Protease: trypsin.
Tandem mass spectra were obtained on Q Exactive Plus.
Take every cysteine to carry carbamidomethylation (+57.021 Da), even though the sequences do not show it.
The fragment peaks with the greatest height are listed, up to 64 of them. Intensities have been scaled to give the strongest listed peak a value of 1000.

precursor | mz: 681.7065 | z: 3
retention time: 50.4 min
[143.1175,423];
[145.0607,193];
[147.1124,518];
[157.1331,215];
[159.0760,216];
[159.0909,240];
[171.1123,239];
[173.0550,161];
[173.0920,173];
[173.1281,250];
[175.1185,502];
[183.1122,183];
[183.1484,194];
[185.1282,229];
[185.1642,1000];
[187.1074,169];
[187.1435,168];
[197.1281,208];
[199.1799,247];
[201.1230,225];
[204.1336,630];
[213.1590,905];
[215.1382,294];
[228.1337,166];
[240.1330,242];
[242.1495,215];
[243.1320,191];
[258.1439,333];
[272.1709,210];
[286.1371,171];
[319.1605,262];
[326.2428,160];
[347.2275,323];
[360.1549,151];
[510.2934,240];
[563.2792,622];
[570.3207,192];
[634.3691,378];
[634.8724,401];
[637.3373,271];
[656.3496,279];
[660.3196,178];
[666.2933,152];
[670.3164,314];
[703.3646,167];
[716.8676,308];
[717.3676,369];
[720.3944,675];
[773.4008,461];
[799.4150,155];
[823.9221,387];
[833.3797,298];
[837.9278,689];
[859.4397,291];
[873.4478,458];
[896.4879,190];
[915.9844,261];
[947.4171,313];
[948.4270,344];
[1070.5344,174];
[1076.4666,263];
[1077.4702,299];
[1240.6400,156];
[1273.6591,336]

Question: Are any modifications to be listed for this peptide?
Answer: Modifications to report: none.

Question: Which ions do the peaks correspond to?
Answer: 147.11 y1, 204.13 y2, 319.16 y3, 563.28 y5, 873.45 y9, 1273.66 y12, 637.34 y12++, 773.40 y15++, 823.92 y16++, 859.44 y17++, 915.98 y18++, 213.16 b2, 326.24 b3, 634.37 b12++, 187.11 y2-NH3, 185.16 a2, 360.15 int PFD, 634.87 b12++ iso1

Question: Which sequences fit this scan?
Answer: VLLATGSQPFRPGGVPFDGK (firm, 99%)

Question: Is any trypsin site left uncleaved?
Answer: Zero.

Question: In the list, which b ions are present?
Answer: b2, b3 and b12.

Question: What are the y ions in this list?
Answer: y1, y2, y3, y5, y9, y12, y15, y16, y17 and y18.